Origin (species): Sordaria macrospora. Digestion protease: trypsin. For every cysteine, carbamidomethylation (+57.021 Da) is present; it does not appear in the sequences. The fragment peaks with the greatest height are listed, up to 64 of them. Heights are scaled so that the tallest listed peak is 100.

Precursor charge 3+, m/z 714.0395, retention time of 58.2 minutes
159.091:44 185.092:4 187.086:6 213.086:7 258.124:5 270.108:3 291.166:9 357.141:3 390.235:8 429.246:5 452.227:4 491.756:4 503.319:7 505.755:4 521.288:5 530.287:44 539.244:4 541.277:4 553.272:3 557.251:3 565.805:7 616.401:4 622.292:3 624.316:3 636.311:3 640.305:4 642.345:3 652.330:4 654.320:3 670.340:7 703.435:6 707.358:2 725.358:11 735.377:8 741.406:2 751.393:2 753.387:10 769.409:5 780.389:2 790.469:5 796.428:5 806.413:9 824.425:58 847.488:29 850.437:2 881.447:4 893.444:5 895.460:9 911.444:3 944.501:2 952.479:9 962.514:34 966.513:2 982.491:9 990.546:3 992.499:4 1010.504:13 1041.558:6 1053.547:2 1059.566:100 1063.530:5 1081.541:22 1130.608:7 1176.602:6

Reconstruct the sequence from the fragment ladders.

With a charge of 3+, the precursor at m/z 714.0395 amounts to 2139.097 Da as a neutral molecule.

y series, read from the C-terminus, starting from water plus a proton (19.018):
y? 291.166: +272.148 = a stretch of undetermined residues
y? 390.235: +99.069 = V
y? 503.319: +113.084 = L/I
y? 616.401: +113.082 = L/I
y? 703.435: +87.034 = S
y? 790.469: +87.034 = S
y? 847.488: +57.019 = G
y? 962.514: +115.026 = D
y? 1059.566: +97.052 = P
y? 1130.608: +71.042 = A
Beyond the last y ion, up to the whole peptide (MH+): 1009.50 = a stretch of undetermined residues

Stepping through the b ions from the N-terminus, beginning from a proton (1.007):
b? 452.227: +451.220 = a stretch of undetermined residues
b? 553.272: +101.045 = T
b? 640.305: +87.033 = S
b? 753.387: +113.082 = L/I
b? 824.425: +71.038 = A
b? 1010.504: +186.079 = W
b? 1081.541: +71.037 = A

These steps get as far as [451.220]TSLAWAPDGSSLLV[272.148], leaving the gaps open. Read L as L or I.

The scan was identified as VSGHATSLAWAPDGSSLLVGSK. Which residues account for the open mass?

451.220: VSGHA, 451.218 by calculation
272.148: GSK, 272.148 by calculation
Peptide mass: 2139.096 Da (calculated).

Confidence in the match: secure, 99%
Labelled peaks: 1059.566 is y11; 824.425 is b9; 159.091 is imm W; 530.287 is y11++; 962.514 is y10; 847.488 is y9; 1081.541 is b11; 1010.504 is b10; 753.387 is b8; 291.166 is y3; 806.413 is b9-H2O; 390.235 is y4; 735.377 is b8-H2O; 1130.608 is y12; 213.086 is int(PD); 565.805 is y12++; 503.319 is y5; 703.435 is y7; 1041.558 is y11-H2O; 258.124 is int(AW); 790.469 is y8; 1063.530 is b11-H2O; 796.428 is a9; 541.277 is b11++; 185.092 is int(PD-CO); 992.499 is b10-H2O; 452.227 is b5; 505.755 is b10++; 616.401 is y6; 640.305 is b7; 553.272 is b6; 357.141 is int(PDGS); 622.292 is b7-H2O; 270.108 is int(PDG); 944.501 is y10-H2O; 1053.547 is a11